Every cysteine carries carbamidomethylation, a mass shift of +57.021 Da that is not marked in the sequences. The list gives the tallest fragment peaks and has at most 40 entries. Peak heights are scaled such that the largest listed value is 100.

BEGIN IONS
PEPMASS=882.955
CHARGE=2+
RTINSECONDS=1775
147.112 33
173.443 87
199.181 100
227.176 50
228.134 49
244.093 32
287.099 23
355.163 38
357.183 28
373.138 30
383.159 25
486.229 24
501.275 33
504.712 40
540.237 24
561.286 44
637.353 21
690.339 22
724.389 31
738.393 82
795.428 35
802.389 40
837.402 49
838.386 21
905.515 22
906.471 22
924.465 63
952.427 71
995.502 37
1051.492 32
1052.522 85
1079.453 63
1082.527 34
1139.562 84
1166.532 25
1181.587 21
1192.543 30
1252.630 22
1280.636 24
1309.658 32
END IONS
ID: IINN[Deamidated]GLSGAEASYDLVK, 80% / IIN[Deamidated]NGLSGAEASYDLVK, 15%
Protein match: UDP-N-acetylglucosamine 1-carboxyvinyltransferase (murA, Q8RIQ1) | Position in protein: 75-91 | Organism: Fusobacterium nucleatum | Observed mass: 1763.895 Da
Annotation (first sequence): 147.112 y1; 199.181 a2; 227.176 b2; 228.134 int IN; 287.099 int NN[Deamidated]G; 637.353 y5; 724.389 y6; 795.428 y7; 924.465 y8; 995.502 y9; 1052.522 y10; 1139.562 y11; 1252.630 y12; 1309.658 y13

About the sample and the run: organism=Fusobacterium nucleatum subsp. nucleatum ATCC 23726. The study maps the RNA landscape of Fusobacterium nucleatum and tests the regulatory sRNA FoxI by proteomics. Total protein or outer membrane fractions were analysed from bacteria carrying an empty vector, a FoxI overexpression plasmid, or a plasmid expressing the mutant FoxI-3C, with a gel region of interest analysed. The digesting enzyme was trypsin. Fragment spectra were generated by HCD and measured on Orbitrap Fusion.